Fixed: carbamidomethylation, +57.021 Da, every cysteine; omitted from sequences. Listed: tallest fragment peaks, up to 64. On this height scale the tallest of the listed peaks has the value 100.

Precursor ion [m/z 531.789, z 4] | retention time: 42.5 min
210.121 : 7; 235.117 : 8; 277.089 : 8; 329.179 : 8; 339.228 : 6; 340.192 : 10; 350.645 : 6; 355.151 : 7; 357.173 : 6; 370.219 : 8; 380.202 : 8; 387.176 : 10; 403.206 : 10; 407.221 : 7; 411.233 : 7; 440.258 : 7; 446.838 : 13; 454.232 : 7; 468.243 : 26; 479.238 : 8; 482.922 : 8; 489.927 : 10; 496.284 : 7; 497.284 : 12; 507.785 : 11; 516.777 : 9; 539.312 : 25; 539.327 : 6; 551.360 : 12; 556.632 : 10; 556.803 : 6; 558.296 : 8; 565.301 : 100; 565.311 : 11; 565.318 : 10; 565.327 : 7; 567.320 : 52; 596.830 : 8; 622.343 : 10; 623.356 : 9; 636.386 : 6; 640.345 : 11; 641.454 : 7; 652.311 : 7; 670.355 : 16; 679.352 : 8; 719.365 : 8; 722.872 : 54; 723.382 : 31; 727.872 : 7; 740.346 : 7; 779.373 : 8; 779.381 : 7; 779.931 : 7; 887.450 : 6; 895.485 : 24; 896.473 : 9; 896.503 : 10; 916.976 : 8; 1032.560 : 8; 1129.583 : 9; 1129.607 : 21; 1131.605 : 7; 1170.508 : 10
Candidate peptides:
#1 PLEVGAISDIPHTQDIYKK (prob. 99%)
Calculated mass: 2123.1263 Da; Explained intensity: 43%; Bond coverage: 9 of 18; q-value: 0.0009; Protein match: Phosphoglucomutase/phosphomannomutase (NEF87_004030, A0ABY6HW59); Position in protein: 144-162
Matched peaks:
b3 340.192
b5 496.284
y8-18^2 507.785
y8^2 516.777
y4 551.360
y9-17^2 556.803
y9^2 565.301
b6 567.320
y11-18^2 670.355
y11^2 679.352
y12^2 722.872
y7 895.485
b17-17^2 916.976
y8 1032.560
y9 1129.607

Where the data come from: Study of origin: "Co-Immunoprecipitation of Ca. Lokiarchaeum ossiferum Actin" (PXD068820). The origin of the sample is Candidatus Lokiarchaeum ossiferum. Sample details: material: formaldehyde-crosslinked cell lysate; treatment: IgG beads (control); extract: immunoprecipitation, on-bead digest. Enzyme: trypsin. Instrument of acquisition: timsTOF HT.